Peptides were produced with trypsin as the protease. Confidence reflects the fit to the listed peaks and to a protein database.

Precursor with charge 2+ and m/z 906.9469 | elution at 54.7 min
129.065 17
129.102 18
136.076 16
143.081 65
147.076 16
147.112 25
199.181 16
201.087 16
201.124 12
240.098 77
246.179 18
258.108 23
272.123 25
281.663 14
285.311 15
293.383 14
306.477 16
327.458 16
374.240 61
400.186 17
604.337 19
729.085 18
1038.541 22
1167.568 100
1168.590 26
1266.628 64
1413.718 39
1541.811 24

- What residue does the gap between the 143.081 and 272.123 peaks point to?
  The separation is 129.042, consistent with glutamate (E) at residue mass 129.043.

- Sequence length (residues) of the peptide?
  Length: 16 residues.

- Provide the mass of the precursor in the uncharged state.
  It comes to 1811.879 Da, via (m/z − 1.00728) × 2.

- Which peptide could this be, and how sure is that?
  AAEQFVEEMQYLGAVK
Assignment confidence: 99%
Not ruled out: none in contention

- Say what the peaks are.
  - y10, 1167.568
- int EQ-H2O, 240.098
- b2, 143.081
- y11, 1266.628
- y4, 374.240
- y12, 1413.718
- y10 isotope, 1168.590
- b3, 272.123
- y1, 147.112
- y13, 1541.811
- int EQ, 258.108
- y9, 1038.541
- y2, 246.179
- y1-H2O, 129.102
- int GA, 129.065
- b4, 400.186
- Imm-Y, 136.076
- int AE, 201.087

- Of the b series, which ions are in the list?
  b2, b3 and b4.

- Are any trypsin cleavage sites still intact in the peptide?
  No missed cleavages.

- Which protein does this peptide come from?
  Flagellar motor switch protein FliG (fliG, O25119, Helicobacter pylori), residues 294 to 309.

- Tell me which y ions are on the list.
  y1, y2, y4, y9, y10, y11, y12 and y13.